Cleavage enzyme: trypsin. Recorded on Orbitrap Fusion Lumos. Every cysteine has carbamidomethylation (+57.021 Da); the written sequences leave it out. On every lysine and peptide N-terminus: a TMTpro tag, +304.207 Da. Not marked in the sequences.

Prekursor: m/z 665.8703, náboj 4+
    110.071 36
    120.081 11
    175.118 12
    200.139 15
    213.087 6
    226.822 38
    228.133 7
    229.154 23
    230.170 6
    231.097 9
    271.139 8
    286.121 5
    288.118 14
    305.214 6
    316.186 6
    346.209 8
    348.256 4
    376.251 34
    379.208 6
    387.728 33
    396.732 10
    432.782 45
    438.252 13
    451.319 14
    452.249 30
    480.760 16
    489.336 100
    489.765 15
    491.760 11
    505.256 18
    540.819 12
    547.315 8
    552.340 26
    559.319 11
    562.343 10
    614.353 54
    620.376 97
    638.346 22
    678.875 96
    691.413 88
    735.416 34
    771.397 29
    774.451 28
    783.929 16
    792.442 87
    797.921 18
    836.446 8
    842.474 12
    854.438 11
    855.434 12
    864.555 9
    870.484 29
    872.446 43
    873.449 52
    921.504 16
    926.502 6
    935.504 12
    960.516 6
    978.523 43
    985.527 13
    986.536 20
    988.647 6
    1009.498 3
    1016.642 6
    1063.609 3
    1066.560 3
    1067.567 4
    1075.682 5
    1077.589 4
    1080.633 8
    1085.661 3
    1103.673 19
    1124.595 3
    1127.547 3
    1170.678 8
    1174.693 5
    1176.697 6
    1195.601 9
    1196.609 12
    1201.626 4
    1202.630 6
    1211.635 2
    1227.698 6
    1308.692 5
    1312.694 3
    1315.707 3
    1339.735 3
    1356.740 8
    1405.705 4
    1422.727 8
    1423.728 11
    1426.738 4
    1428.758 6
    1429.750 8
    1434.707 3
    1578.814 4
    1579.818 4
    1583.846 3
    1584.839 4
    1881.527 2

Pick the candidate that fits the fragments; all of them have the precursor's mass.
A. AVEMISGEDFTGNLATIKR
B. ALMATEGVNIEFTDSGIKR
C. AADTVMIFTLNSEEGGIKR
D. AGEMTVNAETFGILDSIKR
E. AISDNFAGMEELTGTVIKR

(B)
Matched fragment ions of the b and y series: 4 for A, 20 for B, 2 for C, 2 for D and 4 for E.

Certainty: secure, 99%
Fragment ions:
175.118	y1
864.555	y5
432.782	y5(2+)
1080.633	y7
540.819	y7(2+)
1227.698	y8
614.353	y8(2+)
1356.740	y9
678.875	y9(2+)
735.416	y10(2+)
792.442	y11(2+)
870.484	y13(2+)
985.527	y15(2+)
376.251	b1
489.336	b2
620.376	b3
691.413	b4
921.504	b6
978.523	b7
1077.589	b8
1063.609	y7-NH3
783.929	y11-NH3(2+)
774.451	b5-H2O
960.516	b7-H2O
348.256	a1
200.139	internal NI-CO
213.087	internal TE-H2O
228.133	internal NI
231.097	internal TE
271.139	internal GVN
288.118	internal TEG
120.081	Imm-F
305.214	intact tag